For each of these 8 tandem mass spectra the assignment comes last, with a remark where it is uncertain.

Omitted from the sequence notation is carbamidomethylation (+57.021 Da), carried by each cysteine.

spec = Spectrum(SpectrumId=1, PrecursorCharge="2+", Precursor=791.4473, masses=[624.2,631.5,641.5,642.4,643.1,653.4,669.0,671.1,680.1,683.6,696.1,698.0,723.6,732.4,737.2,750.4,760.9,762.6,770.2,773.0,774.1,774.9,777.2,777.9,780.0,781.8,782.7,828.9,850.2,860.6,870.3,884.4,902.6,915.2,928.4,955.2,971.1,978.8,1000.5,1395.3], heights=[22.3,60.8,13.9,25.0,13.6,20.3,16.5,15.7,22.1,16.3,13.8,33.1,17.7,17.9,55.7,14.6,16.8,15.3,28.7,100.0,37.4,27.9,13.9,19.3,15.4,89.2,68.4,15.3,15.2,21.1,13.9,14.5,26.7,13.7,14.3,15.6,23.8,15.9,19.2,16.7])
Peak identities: 680.1 y6, 737.2 y7 +G, 850.2 y8 +L, 732.4 b7, 902.6 b9 +LG, 884.4 b9-H2O
Interpretation: LLAYGTLLGGFISEK (30%); something else (70%)

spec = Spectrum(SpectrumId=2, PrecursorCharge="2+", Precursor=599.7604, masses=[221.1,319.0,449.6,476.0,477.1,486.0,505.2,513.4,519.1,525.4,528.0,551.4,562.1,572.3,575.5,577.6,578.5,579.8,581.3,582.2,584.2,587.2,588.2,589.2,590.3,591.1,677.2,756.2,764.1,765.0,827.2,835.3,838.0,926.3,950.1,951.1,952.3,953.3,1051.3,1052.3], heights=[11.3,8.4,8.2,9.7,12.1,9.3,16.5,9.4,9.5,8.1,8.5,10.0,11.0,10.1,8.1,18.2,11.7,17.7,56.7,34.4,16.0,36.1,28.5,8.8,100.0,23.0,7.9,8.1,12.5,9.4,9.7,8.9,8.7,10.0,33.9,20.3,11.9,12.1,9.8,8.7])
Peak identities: 319.0 y3 +SGR, 505.2 y4 +W, 562.1 y5 +G, 677.2 y6 +D, 764.1 y7 +S, 835.3 y8 +A, 950.1 y9 +D, 221.1 a2, 590.3 precursor-H2O++, 951.1 y9 13C
Interpretation: TFDASDGWSGR (98%)

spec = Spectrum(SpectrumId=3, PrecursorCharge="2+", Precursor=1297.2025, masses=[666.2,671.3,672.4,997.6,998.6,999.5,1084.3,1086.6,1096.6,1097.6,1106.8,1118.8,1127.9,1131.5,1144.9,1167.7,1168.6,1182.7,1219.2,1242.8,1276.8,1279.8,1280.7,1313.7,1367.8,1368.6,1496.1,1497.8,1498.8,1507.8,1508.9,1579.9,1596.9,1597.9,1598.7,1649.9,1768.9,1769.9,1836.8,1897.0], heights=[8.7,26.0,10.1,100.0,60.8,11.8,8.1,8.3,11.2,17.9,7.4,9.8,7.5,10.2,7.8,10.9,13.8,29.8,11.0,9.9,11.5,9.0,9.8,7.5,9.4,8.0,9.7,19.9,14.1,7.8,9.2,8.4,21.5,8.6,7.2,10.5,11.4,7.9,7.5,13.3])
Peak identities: -
Interpretation: no confident match

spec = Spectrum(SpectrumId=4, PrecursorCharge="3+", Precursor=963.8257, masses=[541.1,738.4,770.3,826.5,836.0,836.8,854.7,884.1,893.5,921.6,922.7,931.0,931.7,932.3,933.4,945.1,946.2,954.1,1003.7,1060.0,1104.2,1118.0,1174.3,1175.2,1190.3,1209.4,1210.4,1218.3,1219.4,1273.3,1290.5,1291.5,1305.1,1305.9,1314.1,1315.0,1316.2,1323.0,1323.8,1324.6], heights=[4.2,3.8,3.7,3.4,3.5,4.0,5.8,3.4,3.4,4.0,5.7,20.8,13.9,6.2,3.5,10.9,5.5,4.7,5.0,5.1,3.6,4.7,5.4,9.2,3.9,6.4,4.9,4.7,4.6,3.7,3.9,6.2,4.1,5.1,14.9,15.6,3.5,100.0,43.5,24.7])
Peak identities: -
Interpretation: unknown

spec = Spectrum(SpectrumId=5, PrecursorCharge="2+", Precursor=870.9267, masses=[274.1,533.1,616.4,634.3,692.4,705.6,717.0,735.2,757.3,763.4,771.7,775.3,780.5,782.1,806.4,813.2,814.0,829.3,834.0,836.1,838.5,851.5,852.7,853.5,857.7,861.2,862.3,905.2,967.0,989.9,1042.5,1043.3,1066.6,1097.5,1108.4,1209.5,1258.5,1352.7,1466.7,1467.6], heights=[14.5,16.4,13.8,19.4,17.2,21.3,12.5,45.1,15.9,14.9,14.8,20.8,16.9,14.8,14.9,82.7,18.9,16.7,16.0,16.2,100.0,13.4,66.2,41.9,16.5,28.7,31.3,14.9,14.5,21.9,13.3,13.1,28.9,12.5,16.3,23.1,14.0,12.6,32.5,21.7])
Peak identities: -
Interpretation: no confident match

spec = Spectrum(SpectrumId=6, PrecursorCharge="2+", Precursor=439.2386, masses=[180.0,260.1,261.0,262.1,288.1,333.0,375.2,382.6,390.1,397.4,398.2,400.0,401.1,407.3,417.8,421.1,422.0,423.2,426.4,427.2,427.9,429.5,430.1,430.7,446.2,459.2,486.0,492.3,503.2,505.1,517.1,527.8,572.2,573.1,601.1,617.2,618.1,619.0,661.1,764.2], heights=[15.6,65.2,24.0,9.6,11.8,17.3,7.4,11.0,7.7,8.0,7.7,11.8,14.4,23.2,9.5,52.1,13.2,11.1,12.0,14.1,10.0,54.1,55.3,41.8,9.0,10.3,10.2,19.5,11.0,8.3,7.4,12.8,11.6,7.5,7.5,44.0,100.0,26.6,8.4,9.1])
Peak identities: 260.1 y2 +LK, 375.2 y3 +D, 617.2 y5 +EL, 764.2 y6 +M(ox), 382.6 y6++, 390.1 b3 +LM(ox)E, 503.2 b4 +L, 618.1 b5 +D, 601.1 b5-NH3, 430.1 precursor-H2O++, 619.0 b5 13C
Interpretation: LM(ox)ELDLK (65%); something else (35%)

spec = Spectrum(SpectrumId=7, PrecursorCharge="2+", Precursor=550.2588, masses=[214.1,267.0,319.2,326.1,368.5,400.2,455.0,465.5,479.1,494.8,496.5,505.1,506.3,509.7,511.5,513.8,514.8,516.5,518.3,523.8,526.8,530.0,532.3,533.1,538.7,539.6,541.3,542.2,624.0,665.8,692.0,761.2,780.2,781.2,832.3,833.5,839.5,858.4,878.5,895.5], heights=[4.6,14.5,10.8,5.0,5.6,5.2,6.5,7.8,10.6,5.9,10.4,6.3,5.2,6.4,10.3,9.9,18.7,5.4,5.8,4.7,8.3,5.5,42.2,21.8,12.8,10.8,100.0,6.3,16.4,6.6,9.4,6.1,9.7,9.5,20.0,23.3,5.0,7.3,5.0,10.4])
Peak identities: -
Interpretation: unassigned

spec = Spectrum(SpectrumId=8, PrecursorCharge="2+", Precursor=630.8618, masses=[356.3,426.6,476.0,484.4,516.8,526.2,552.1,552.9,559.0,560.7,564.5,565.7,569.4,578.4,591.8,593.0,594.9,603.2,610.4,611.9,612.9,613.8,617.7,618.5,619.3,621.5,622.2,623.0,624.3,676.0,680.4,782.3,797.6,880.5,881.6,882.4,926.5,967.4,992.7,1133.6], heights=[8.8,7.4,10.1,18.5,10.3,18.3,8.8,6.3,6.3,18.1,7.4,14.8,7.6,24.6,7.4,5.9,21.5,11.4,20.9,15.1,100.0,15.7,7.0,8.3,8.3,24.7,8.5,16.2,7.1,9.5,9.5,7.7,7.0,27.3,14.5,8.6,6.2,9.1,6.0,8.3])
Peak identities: 356.3 b4, 484.4 b5 +K, 880.5 b9, 967.4 b10 +S, 578.4 b12++ +TS, 564.5 b6-NH3, 680.4 y7 or b7, 622.2 precursor-H2O++, 881.6 b9 13C
Interpretation: KAGVKPVTVSTSS (75%); something else (25%)

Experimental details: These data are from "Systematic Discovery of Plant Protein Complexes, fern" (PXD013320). Sampled organism(s): Ceratopteris richardii. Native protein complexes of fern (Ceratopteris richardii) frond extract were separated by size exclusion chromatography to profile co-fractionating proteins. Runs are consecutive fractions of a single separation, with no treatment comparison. The protease used was trypsin. Instrument: Orbitrap Fusion. The fragment scans are low resolution (about ±0.5 m/z).